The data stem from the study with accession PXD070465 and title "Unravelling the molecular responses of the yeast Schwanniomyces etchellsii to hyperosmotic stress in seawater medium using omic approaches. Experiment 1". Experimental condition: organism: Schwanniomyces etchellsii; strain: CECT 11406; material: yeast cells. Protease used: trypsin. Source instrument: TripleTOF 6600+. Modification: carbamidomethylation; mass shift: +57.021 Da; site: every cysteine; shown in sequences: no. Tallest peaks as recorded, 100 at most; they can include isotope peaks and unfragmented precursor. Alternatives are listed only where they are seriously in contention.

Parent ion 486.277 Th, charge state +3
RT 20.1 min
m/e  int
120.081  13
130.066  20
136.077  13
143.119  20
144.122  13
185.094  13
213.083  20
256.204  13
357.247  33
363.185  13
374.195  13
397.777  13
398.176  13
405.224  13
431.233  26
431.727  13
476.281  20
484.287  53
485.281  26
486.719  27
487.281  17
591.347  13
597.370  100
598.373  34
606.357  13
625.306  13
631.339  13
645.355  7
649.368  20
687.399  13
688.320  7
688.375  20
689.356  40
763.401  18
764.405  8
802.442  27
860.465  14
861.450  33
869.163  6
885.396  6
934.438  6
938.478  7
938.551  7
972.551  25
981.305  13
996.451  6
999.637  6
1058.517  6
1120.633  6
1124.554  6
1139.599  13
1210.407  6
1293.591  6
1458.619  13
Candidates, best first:
1. VRVELPDQYPLK: 90%
Molecular formula: C67H109N17O19
Calculated mass: 1455.8086 Da
Share of listed intensity explained: 33%
Backbone bonds with an ion: 5 of 11
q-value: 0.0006
Neutral mass: 1455.809 Da
Peak identities: 597.37 is b5, 484.29 is b4, 598.37 is b5 isotope, 357.25 is y3, 763.40 is y6, 860.47 is y7, 120.08 is b2-17^2+, 136.08 is Y immonium, 405.22 is b7^2+, 631.34 is y5-17, 764.41 is y6 isotope